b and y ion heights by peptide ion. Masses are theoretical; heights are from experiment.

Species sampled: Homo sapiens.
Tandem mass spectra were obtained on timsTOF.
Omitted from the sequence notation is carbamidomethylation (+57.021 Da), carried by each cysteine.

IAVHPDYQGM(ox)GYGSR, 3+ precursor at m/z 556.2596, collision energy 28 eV
[319.172]=58 y3, [343.650]=67 y6(2+), [421.256]=86 b4, [462.732]=76 b8(2+), [482.236]=86 y4
[491.243]=64 b9(2+), [539.257]=100 y5, [593.271]=76 b11(2+), [633.336]=76 b6, [686.293]=54 y6
[692.291]=49 y12(2+), [741.825]=50 y13(2+), [743.314]=62 y7, [796.399]=59 b7, [924.457]=87 b8
[981.479]=57 b9, [1128.514]=59 b10, [1149.463]=18 y10, [1246.516]=30 y11

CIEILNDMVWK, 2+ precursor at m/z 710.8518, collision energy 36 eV
[403.165]=83 b3, [432.261]=56 y3, [516.249]=72 b4, [629.333]=48 b5, [678.328]=61 y5
[792.371]=28 y6, [858.403]=37 b7, [905.455]=70 y7, [1018.539]=100 y8, [1147.582]=22 y9

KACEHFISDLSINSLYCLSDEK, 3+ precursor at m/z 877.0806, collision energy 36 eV
[391.182]=88 y3, [443.716]=54 b7(2+), [478.214]=72 y4, [489.213]=65 b4, [544.745]=93 b9(2+)
[591.298]=76 y5, [601.287]=61 b10(2+), [626.271]=35 b5, [644.803]=56 b11(2+), [671.321]=75 y11(2+)
[701.345]=56 b12(2+), [751.329]=57 y6, [758.367]=51 b13(2+), [771.379]=85 y13(2+), [773.340]=100 b6
[801.883]=96 b14(2+), [858.425]=79 b15(2+), [872.409]=79 y15(2+), [914.392]=73 y7, [939.956]=79 b16(2+)
[973.456]=47 b8, [1027.476]=35 y8, [1114.509]=56 y9, [1120.030]=78 b19(2+), [1201.567]=48 b10
[1228.551]=78 y10

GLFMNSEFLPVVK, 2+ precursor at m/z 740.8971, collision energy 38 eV
[318.181]=75 b3, [345.250]=80 y3, [442.302]=83 y4, [449.222]=44 b4, [555.386]=54 y5
[650.297]=45 b6, [702.455]=58 y6, [831.497]=70 y7, [918.529]=100 y8, [926.408]=72 b8
[1032.572]=67 y9, [1136.544]=39 b10, [1163.613]=39 y10

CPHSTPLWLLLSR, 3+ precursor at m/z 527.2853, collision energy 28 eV
[375.235]=38 y3, [482.182]=37 b4, [488.319]=100 y4, [583.229]=25 b5, [601.403]=27 y5
[680.282]=31 b6, [787.482]=14 y6, [793.366]=4 b7, [979.445]=22 b8, [1092.530]=28 b9

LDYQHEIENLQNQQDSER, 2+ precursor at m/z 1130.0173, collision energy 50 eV
[391.194]=100 y3, [657.299]=55 b5, [786.342]=73 b6, [876.381]=15 y7, [1004.439]=68 y8
[1028.468]=53 b8, [1117.523]=92 y9

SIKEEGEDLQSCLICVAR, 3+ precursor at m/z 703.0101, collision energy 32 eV
[345.224]=26 y3, [366.215]=63 y6(2+), [387.187]=37 b7(2+), [458.261]=40 b4, [489.747]=45 y8(2+)
[501.243]=49 b9(2+), [505.255]=100 y4, [565.272]=17 b10(2+), [618.339]=91 y5, [731.423]=45 y6
[773.368]=40 b7, [888.395]=58 b8, [891.454]=41 y7, [978.486]=35 y8, [1106.545]=40 y9

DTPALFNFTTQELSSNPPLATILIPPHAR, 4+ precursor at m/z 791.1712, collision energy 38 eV
[577.320]=77 y5, [645.324]=66 b6, [690.405]=99 y6, [698.427]=100 y13(2+), [755.449]=28 y14(2+)
[1017.620]=74 y9, [1298.794]=25 y12

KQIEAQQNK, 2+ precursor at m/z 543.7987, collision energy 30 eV
[389.214]=75 y3, [499.287]=72 b4, [570.325]=66 b5, [588.310]=47 y5, [717.353]=60 y6
[830.437]=28 y7, [940.485]=50 b8, [958.495]=100 y8

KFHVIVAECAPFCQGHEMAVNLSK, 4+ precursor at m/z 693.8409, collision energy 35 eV
[413.230]=55 b3, [461.272]=58 y4, [512.298]=100 b4, [560.340]=73 y5, [625.382]=82 b5
[724.450]=64 b6, [760.853]=90 y13(2+), [762.418]=82 y7, [780.379]=75 b13(2+), [809.379]=77 y14(2+)
[844.898]=67 y15(2+), [924.530]=69 b8, [924.913]=49 y16(2+), [1024.953]=72 y18(2+), [1028.519]=19 y9
[1074.487]=60 y19(2+), [1085.541]=51 y10, [1213.599]=75 y11

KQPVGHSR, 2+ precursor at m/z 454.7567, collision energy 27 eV
[257.161]=25 b2, [456.231]=25 y4, [555.300]=36 y5, [652.353]=100 y6, [780.411]=16 y7